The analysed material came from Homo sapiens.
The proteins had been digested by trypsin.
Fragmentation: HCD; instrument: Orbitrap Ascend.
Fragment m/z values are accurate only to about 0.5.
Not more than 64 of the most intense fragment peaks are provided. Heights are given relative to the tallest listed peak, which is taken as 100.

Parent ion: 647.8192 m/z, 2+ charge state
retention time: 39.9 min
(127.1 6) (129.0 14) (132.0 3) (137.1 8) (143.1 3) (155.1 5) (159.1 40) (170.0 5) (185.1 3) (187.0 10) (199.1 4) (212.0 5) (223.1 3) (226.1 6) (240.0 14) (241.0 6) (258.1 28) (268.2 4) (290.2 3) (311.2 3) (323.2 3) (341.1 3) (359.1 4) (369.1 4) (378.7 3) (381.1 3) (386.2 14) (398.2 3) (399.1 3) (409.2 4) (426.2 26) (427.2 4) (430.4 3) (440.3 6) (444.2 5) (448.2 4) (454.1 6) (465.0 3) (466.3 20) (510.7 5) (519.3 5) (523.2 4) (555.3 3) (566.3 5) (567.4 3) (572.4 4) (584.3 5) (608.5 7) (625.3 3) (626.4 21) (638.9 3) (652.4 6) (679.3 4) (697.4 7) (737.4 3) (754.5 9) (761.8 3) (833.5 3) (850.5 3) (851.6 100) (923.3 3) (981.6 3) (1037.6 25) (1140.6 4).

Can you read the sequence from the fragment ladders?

Precursor (2+) at m/z 647.8192: neutral mass 1293.624 Da.

y-ion ladder, read starting at the C-terminus, from H2O plus a proton (19.018):
y? 155.1: +136.1 = an unassigned stretch
y? 268.2: +113.1 = L/I
y? 466.3: +198.1 = a mass that would fit P + T, or V + V
y? 626.4: +160.1 = C(+57.02)
y? 754.5: +128.1 = K/Q
y? 851.6: +97.1 = P
y? 1037.6: +186.0 = W
Remainder from the last y ion to MH+: 257.0 = a mass that would fit A + W, or C(+57.02) + P, or E + K/Q, or R + T

From the N-terminus, the b series, with one proton (1.007) as its origin:
b2 258.1: +257.1 = a mass that would fit A + W, or C(+57.02) + P, or E + K/Q, or R + T
b3 444.2: +186.1 = W
b? 1140.6: +696.4 = an unassigned stretch
Last b ion to MH+ minus water: 136.0 = an unassigned stretch

Sequence with mass gaps: [gap 257.1]WP(K/Q)C[Carbamidomethyl][gap 198.1]L[gap 136.1]. Any L could be I.

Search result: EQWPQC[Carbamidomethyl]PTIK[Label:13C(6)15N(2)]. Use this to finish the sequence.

257.1 = EQ (calculated 257.101)
198.1 = PT (calculated 198.100)
136.1 = K[Label:13C(6)15N(2)] (calculated 136.109)
The peptide's calculated mass is 1293.627 Da.

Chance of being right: 0.99
Peak annotations: y7 851.6 | imm(W) 159.1 | b2 258.1 | b3-18 426.2 | y8 1037.6 | y5 626.4 | y4 466.3 | b2-18 240.0 | y6 754.5 | y1-18 137.1 | y5-18 608.5 | b5-17 652.4 | y1 155.1 | b3 444.2 | b4-18 523.2 | b9 1140.6 | y2 268.2 | y6-17 737.4 | y7-18 833.5